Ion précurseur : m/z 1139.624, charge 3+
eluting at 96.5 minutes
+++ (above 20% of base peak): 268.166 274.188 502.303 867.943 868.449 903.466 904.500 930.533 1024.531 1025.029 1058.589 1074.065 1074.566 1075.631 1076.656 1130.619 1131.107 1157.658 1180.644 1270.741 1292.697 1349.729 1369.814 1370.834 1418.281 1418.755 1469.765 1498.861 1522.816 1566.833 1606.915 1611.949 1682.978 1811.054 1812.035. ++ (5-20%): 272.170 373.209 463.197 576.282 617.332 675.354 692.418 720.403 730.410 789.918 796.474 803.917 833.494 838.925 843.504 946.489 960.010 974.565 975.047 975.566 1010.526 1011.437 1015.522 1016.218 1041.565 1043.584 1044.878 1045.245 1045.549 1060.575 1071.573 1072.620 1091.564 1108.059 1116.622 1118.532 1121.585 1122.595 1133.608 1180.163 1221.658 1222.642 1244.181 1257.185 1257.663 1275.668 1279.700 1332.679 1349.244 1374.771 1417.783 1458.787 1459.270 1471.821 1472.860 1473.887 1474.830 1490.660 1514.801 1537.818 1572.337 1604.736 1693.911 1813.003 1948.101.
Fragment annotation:
268.166	b3-H2O
274.188	y2
373.209	b4
502.303	y4
617.332	y5
720.403	b7
730.410	y6
803.917	b15++
833.494	b8
843.504	y7
867.943	b16++
868.449	b16++ isotope
903.466	b17++
930.533	y8
960.010	b18++
974.565	y17++
975.566	b10
1015.522	b19-H2O++
1024.531	b19++
1025.029	b19++ isotope
1041.565	y9-NH3
1058.589	y9
1071.573	y19++
1074.065	b20++
1074.566	b20++ isotope
1121.585	b21-H2O++
1130.619	b21++
1131.107	y20-H2O++
1133.608	parent-H2O+++
1157.658	y10
1180.163	b22++
1221.658	y21++
1244.181	b23++
1257.185	y22++
1257.663	b12-H2O
1270.741	y11
1275.668	b12
1292.697	y23++
1349.244	y24++
1369.814	y12
1417.783	y25++
1418.281	y25++ isotope
1469.765	b14
1498.861	y13
1514.801	b28++
1522.816	y27++
1572.337	b29++
1611.949	y14
1682.978	y15
1811.054	y16
1948.101	y17
Best hit: ATISPLHLAAYHGHHQALEVLVQSLLDLDVR
How sure: near certain, 99%
Mods: none | Elemental formula: C154H246N44O44 | Monoisotopic mass: 3415.8365 Da | Intensity explained: 63% | Cleavages seen: 23 of 30 | From protein: Serine/threonine-protein phosphatase 6 regulatory ankyrin repeat subunit A (ANKRD28, O15084) | Organism: Homo sapiens | Precursor neutral mass: 3415.850 Da

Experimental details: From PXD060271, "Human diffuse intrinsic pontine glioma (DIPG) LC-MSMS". Organism(s): Homo sapiens. The peptides result from digestion with trypsin. Fragmentation was carried out by HCD, with Q Exactive HF as the instrument.